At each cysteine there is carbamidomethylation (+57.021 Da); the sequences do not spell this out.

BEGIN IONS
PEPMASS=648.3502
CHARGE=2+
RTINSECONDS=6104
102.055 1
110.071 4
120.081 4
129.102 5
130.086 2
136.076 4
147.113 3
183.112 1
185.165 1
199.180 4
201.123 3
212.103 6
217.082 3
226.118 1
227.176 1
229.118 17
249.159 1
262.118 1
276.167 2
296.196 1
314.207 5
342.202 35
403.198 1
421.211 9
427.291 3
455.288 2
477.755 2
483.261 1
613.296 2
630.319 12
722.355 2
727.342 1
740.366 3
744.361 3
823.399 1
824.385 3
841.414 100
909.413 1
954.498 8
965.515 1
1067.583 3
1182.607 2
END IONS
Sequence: IDIIPNPQERT, 99%
PTMs: none
Calculated mass: 1294.6881 Da
Explained intensity: 86%
Bonds covered: 7 of 10
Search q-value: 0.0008
Order not shown by the fragments: P7-E9, R10-T11
Annotated peaks:
276.17 y2
630.32 y5
744.36 y6
841.41 y7
421.21 y7(2+)
954.50 y8
477.76 y8(2+)
1067.58 y9
1182.61 y10
229.12 b2
342.20 b3
455.29 b4
102.06 y1-H2O
613.30 y5-NH3
727.34 y6-NH3
823.40 y7-H2O
824.39 y7-NH3
201.12 a2
314.21 a3
427.29 a4
199.18 int II-CO
212.10 int PN
226.12 int PQ
227.18 int II
722.36 int PNPQER

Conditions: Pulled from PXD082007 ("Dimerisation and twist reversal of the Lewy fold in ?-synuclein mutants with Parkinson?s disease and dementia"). In terms of species, the sample is from Homo sapiens. Conditions of this sample: material: brain; extract: sarkosyl-insoluble fraction; method: label-free LC-MS/MS, Q Exactive Plus. Digestion of the proteins employed trypsin. For these spectra the fragmentation method was HCD.